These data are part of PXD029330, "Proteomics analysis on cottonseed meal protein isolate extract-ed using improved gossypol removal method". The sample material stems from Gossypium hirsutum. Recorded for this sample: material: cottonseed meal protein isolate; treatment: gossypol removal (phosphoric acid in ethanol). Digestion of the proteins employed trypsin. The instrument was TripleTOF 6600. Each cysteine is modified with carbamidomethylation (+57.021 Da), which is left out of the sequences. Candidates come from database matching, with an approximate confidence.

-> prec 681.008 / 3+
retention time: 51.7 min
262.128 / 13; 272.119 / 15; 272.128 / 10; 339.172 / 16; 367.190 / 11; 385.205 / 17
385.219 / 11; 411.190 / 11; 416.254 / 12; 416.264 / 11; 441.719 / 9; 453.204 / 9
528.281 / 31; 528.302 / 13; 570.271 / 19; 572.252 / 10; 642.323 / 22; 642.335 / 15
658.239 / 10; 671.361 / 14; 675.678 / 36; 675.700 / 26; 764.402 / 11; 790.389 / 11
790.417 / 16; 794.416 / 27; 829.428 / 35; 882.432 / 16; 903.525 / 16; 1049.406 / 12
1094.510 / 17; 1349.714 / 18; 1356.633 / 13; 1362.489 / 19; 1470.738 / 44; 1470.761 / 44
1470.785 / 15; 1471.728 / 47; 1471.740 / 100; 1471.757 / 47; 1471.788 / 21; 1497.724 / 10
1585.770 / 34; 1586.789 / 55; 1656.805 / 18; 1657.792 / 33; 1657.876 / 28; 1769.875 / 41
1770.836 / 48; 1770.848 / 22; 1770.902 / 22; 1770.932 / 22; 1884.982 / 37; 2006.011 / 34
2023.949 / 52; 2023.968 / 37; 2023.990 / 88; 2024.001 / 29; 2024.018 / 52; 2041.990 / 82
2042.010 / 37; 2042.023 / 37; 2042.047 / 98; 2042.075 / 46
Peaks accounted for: y5 at 528.281 | y6 +N at 642.335 | y13 at 1470.738 | y14 +D at 1585.770 | y15 +A at 1656.805 | y16 +L at 1769.875 | b2 +(me2)-EN at 272.128 | b3 +L at 385.205 | b10(2+) at 570.271
Best hit: (me2)-ENLADPERADIFNPQAGR [40%]